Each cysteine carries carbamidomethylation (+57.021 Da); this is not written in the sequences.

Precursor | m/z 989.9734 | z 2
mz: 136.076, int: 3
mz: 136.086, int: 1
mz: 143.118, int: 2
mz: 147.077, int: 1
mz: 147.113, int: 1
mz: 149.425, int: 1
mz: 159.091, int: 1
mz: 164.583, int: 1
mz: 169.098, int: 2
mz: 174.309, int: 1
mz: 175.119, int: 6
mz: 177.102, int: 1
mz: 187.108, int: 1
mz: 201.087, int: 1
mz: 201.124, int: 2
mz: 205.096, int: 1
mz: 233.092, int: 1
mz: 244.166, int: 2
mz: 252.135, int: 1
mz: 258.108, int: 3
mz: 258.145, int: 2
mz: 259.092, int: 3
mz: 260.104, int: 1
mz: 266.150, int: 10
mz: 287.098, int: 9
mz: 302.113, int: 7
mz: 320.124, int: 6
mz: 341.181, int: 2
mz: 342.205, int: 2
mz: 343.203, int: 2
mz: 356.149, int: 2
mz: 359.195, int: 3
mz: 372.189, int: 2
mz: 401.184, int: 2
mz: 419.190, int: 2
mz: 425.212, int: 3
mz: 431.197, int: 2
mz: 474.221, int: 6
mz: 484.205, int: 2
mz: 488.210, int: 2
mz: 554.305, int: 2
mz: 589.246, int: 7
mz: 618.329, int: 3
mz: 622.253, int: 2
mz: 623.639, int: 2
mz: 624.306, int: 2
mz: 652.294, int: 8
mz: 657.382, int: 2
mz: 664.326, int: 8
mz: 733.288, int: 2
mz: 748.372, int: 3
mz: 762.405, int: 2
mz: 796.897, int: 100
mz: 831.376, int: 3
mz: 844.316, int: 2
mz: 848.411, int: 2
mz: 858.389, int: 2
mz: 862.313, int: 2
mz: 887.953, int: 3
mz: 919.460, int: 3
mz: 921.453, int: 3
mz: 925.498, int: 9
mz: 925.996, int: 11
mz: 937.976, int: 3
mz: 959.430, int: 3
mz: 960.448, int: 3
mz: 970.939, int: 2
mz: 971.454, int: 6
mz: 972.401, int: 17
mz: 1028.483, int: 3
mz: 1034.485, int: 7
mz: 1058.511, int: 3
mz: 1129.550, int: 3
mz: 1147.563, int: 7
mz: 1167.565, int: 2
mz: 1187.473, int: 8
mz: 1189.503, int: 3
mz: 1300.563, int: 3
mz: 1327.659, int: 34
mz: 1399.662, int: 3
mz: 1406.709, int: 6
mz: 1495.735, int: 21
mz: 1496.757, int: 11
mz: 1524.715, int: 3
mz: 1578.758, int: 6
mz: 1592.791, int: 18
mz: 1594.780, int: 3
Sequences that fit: {"GAEEPPAPTAVQCFVYSR": "near certain, 99%"}
Modified residues: only the fixed ones
Molecular formula: C87H131N23O28S
Precursor mass error: +3.4 ppm
Protein: Gamma-glutamylaminecyclotransferase (GGACT, Q9BVM4)
Location: 104-121
Observed mass: 1977.932 Da
Annotated peaks:
- 136.076: imm(Y)
- 169.098: int. PA
- 175.119: y1
- 201.087: int. AE
- 258.108: b3
- 259.092: int. EE
- 266.150: int. PPA
- 341.181: int. APTA
- 425.212: y3
- 484.205: b5
- 652.294: b7
- 664.326: y11(2+)
- 748.372: y13(2+)
- 796.897: y14(2+)
- 831.376: y6
- 959.430: y7
- 1058.511: y8
- 1129.550: y9
- 1327.659: y11
- 1495.735: y13
- 1592.791: y14

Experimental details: Sample organism: Homo sapiens. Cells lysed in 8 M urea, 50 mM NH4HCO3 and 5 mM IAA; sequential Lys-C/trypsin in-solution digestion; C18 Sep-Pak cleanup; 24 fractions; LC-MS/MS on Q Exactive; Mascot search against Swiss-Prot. Recorded for this sample: run type: fraction series; strain: MHCC97H; material: cells; health: hepatocellular carcinoma; method: Q Exactive, data-dependent LC-MS/MS; fraction: fraction 4. Fragmentation type: HCD.